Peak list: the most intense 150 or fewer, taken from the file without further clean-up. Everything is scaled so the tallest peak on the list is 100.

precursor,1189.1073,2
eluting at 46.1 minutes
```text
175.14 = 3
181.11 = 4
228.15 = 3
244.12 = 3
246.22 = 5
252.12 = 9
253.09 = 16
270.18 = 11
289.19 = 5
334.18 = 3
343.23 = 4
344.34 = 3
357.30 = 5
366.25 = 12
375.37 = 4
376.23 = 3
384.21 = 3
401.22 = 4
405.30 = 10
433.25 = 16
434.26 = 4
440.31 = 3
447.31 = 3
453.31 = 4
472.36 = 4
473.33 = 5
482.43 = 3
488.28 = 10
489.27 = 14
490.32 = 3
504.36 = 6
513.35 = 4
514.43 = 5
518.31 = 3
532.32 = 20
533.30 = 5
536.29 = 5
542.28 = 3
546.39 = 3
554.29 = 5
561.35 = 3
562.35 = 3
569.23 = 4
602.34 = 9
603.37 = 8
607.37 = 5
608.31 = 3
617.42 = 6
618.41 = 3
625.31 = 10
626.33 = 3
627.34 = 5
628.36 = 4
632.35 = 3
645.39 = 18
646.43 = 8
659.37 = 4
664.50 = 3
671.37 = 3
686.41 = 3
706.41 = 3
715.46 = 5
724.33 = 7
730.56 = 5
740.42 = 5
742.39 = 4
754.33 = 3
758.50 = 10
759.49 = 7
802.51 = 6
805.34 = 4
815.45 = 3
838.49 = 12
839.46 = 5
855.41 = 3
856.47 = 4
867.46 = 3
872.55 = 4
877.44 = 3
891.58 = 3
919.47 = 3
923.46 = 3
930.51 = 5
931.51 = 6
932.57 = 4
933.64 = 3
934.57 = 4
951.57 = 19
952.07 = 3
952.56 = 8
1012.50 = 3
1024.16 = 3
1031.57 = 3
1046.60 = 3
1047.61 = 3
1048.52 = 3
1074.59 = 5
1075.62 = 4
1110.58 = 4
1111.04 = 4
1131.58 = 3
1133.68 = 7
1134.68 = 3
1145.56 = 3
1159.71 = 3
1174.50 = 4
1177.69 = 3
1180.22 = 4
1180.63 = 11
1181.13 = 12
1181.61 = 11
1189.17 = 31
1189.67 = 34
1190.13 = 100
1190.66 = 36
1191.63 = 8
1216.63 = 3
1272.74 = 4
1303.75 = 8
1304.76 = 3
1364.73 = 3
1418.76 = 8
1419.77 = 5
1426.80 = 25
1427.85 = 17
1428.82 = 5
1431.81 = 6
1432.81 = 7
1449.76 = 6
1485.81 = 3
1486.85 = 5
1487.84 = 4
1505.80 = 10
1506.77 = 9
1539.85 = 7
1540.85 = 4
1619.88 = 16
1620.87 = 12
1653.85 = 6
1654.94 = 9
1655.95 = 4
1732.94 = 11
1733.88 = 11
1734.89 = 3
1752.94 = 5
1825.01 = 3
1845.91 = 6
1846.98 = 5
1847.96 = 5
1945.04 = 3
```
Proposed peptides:
1. PTAYVLLNSDLGSDESIINEVK: 90%
Formula: C104H169N25O38; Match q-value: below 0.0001; Protein: Transcriptional regulator, AsnC family (Nmar_1762, A9A3V8); Protein positions: 2-23; Order taken from the database: P1-A3, L11-G12, V21-K22
What each peak is: 181.11 b2-18; 246.22 y2; 252.12 b3-18; 270.18 b3; 357.30 y3-18; 375.37 y3; 405.30 a4; 433.25 b4; 434.26 b4 13C; 489.27 y4; 490.32 y4 13C; 504.36 a5; 532.32 b5; 533.30 b5 13C; 602.34 y5; 617.42 a6; 627.34 b6-18; 645.39 b6; 646.43 b6 13C; 715.46 y6; 730.56 a7; 740.42 b7-18; 758.50 b7; 802.51 y7; 855.41 b8-17; 872.55 b8; 931.51 y8; 932.57 y8 13C; 1046.60 y9; 1074.59 b10; 1075.62 b10 13C; 1133.68 y10; 1134.68 y10 13C; 1159.71 a11; 1180.22 precursor-18^2; 1303.75 y12; 1304.76 y12 13C; 1418.76 y13; 1419.77 y13 13C; 1505.80 y14; 1506.77 y14 13C; 1619.88 y15; 1620.87 y15 13C; 1732.94 y16; 1733.88 y16 13C; 1845.91 y17; 1846.98 y17 13C; 1945.04 y18

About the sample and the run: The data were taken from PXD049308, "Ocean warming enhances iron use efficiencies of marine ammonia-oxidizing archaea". The sample was prepared from Nitrosopumilus maritimus SCM1. Sample conditions: strain: SCM1; material: whole cells; medium: trace metal clean medium with 1 mM ammonia. The sample was digested using trypsin. Recorded on Orbitrap Fusion. Fragment masses are of low resolution, good to about 0.5 m/z.